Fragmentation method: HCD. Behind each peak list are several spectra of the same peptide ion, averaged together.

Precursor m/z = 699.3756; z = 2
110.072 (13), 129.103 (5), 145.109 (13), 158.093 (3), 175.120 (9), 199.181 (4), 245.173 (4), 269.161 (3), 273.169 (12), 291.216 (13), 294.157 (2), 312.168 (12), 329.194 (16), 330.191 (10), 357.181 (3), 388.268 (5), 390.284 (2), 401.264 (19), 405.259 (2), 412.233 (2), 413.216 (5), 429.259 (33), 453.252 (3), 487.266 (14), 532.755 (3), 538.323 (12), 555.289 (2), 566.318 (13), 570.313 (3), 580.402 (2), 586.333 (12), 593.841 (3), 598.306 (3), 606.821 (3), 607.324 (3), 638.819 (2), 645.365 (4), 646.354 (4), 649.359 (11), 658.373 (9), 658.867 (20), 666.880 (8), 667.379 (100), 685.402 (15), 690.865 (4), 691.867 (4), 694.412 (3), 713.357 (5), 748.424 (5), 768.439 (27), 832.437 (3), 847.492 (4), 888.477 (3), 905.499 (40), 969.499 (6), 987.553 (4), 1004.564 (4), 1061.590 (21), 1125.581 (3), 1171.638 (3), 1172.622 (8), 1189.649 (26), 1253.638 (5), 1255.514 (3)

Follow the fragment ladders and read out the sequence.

Since the precursor at m/z 699.3756 has charge 2+, its neutral mass is 1396.737 Da.

Reading from the C-terminal end, the y series starts at water plus a proton (19.018):
y1 175.120: +156.102 = R
y3 329.194: +154.074 = a gap that fits G + P (order open)
y5 487.266: +158.072 = a gap that fits A + S, or G + T (order open)
y6 586.333: +99.067 = V
y7 685.402: +99.069 = V
y8 832.437: +147.035 = M(+15.99)
y9 969.499: +137.062 = H
y? 1125.581: +156.082 = a gap that fits R, or G + V (order open)
From the last y ion up to MH+: 272.16 = Q with the terminal +144.10

The b-ion series, read from the N-terminus, with a start of 1.007 (one proton):
b1 273.169: +272.162 = Q with the terminal +144.10
b2 330.191: +57.022 = G
b3 429.259: +99.068 = V
b4 566.318: +137.059 = H
b5 713.357: +147.039 = M(+15.99)

These singly charged ions give only part of the sequence: [iTRAQ4plex]-QGVHM[Oxidation]VV<gap 158.072><gap 154.074>R.

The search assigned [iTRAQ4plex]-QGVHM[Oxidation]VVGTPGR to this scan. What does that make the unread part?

Gap 158.072 -> GT (158.069)
Gap 154.074 -> PG (154.074)
Peptide mass: 1396.737 Da (calculated).

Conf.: firm
Identified fragments: y1 (175.120), y3 (329.194), y5 (487.266), y6 (586.333), y7 (685.402), y8 (832.437), y9 (969.499), y11 (1125.581), b1 (273.169), b2 (330.191), b3 (429.259), b4 (566.318), b5 (713.357), y1-NH3 (158.093), y4-NH3 (413.216), y8-CH4SO (768.439), y9-CH4SO (905.499), y10-CH4SO (1004.564), y11-CH4SO (1061.590), b3-NH3 (412.233), b5-CH4SO (649.359), b6-CH4SO (748.424), b7-CH4SO (847.492), a1 (245.173), a3 (401.264), a4 (538.323), precursor-CH4SO^2 (667.379), precursor-NH3^2 (690.865), int. GVH (294.157), imm H (110.072), intact tag (145.109)